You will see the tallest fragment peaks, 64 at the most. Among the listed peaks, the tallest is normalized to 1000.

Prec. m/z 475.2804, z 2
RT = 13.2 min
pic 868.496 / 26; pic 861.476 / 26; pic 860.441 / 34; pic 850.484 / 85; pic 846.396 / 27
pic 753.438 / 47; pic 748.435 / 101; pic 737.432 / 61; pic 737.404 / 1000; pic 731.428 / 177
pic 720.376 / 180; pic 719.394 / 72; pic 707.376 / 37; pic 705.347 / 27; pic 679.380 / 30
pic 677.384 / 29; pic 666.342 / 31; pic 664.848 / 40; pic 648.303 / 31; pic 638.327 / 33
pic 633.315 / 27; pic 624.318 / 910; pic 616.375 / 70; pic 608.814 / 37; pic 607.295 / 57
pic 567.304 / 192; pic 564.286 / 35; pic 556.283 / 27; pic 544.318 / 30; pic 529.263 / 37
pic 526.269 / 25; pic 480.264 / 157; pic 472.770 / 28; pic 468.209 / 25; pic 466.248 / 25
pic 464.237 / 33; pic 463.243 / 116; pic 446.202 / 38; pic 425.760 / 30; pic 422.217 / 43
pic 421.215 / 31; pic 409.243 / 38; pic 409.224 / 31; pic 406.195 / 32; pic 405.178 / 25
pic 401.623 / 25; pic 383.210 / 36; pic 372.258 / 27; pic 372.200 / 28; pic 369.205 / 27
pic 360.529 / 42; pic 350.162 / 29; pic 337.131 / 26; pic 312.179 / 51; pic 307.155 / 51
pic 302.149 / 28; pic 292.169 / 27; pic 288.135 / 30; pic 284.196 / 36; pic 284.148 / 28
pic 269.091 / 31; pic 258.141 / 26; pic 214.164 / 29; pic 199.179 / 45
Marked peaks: y5++ = 284.148; int. ILG = 284.196; y2 = 312.179; y7++ = 369.205; y3 = 383.210; y4-NH3 = 463.243; y4 = 480.264; y5 = 567.304; y6-NH3 = 607.295; y6 = 624.318; y7-H2O = 719.394; y7-NH3 = 720.376; y7 = 737.404; y8 = 850.484
Ranked matches: {"VILGSPAHR": "99%"}
Modifications: none
Bonds covered: 7 of 8
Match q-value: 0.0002
From protein: Serine protease HTRA2, mitochondrial (HTRA2, O43464)
Location: 396-404
Observed mass: 948.546 Da
Order not shown by the fragments: H8-R9

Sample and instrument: Derived from Homo sapiens. Sample conditions: material: esophagogastric junction tissue. Protease for the digest: trypsin. Mass spectrometer used: autoflex.